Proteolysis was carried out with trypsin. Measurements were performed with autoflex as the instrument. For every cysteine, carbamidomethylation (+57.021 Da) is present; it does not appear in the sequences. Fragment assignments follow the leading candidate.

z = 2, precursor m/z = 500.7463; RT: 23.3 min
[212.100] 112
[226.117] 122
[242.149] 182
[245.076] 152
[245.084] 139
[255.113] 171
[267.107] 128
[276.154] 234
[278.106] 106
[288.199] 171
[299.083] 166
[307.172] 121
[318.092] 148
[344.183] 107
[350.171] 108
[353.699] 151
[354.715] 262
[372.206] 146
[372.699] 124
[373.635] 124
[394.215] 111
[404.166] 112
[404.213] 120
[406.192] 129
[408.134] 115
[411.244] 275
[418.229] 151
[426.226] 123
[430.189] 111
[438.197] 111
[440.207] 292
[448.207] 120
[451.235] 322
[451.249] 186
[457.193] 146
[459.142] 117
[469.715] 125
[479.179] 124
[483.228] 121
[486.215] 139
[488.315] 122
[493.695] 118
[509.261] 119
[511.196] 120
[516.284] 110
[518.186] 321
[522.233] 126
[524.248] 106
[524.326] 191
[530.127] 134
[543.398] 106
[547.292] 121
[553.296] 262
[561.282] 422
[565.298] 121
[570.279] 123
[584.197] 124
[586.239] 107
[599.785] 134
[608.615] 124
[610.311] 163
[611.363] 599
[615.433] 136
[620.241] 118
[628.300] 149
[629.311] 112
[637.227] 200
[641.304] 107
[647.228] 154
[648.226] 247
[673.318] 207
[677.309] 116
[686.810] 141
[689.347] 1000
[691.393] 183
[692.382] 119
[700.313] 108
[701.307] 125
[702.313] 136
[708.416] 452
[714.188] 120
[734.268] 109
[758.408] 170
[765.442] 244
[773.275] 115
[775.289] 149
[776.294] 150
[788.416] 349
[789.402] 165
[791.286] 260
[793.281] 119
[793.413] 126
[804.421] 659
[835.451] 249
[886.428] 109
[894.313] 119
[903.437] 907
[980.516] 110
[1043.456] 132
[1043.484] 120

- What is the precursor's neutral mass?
  Taking the proton mass 1.00728 off the m/z and then multiplying by 2 gives 999.478 Da.

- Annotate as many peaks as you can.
  m/z 430.189: y4-H2O
m/z 440.207: b4
m/z 448.207: y4
m/z 553.296: b5
m/z 561.282: y5
m/z 689.347: y6
m/z 788.416: y7
m/z 886.428: y8-NH3
m/z 903.437: y8

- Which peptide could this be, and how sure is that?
  PDVQIEDGK
Confidence: 98%
Runners-up: none close

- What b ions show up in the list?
  b4 and b5.

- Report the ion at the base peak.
  The peak at m/z 689.347 belongs to y6, i.e. the last 6 residues (QIEDGK), charge 1+.

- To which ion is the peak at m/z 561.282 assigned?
  The peak at m/z 561.282 is assigned to y5, which represents the last 5 residues (IEDGK), charge 1+.